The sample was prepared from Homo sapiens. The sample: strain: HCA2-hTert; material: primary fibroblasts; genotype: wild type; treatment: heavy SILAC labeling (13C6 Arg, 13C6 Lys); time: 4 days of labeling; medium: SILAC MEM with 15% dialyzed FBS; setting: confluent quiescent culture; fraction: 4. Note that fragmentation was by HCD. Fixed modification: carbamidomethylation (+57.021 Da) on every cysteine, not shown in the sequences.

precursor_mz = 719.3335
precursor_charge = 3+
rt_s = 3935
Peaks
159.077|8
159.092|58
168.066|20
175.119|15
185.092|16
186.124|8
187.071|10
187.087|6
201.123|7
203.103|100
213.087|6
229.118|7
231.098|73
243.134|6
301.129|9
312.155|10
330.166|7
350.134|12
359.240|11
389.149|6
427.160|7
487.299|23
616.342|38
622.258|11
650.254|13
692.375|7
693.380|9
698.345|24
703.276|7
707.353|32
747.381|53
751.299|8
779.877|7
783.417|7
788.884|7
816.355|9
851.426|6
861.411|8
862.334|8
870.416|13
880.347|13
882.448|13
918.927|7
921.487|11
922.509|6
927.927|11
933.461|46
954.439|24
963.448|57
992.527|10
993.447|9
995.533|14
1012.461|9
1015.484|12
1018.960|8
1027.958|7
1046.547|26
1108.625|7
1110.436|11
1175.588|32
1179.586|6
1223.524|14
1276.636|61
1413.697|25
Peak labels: y1 175.119 | y3 359.240 | y4 487.299 | y5 616.342 | y6 747.381 | y7 933.461 | y8 1046.547 | y9 1175.588 | y10 1276.636 | y11 1413.697 | y11²⁺ 707.353 | y12²⁺ 788.884 | y13²⁺ 870.416 | y14²⁺ 927.927 | y15²⁺ 963.448 | b2 231.098 | b7 880.347 | b9 1110.436 | b10 1223.524 | y11-H2O²⁺ 698.345 | y12-H2O²⁺ 779.877 | y13-H2O²⁺ 861.411 | y14-H2O²⁺ 918.927 | y15-H2O²⁺ 954.439 | y16-H2O²⁺ 1018.960 | b2-H2O 213.087 | b7-H2O 862.334 | a2 203.103 | int AD-CO 159.077 | int AD 187.071 | int EL 243.134 | int YH 301.129 | int ADY 350.134 | int MEQ 389.149 | imm W 159.092
Top candidate: TEADYYHTELWMEQALR
Confidence: confident
Theoretical neutral mass: 2154.9681 Da
Precursor mass error: +4.9 ppm
Species: Homo sapiens
Precursor neutral mass: 2154.979 Da